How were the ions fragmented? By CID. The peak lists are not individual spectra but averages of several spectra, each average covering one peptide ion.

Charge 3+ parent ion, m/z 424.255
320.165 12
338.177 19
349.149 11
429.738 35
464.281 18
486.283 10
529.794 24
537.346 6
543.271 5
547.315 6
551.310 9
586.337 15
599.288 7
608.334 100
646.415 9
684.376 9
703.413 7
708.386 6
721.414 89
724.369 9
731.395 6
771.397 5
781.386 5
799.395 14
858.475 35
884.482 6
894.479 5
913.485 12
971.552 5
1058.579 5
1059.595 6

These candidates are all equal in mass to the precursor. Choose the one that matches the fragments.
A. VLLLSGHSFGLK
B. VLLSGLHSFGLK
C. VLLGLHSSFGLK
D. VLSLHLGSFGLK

Answer: D
In terms of matched b and y ions, the counts are 5 for A, 7 for B, 5 for C and 11 for D.

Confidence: very strong
Identified fragments:
464.281	y4
551.310	y5
608.334	y6
721.414	y7
858.475	y8
429.738	y8++
971.552	y9
486.283	y9++
1058.579	y10
529.794	y10++
586.337	y11++
703.413	y7-H2O
320.165	int SLH-H2O
338.177	int SLH
349.149	int GSFG
1059.595	y10 M+1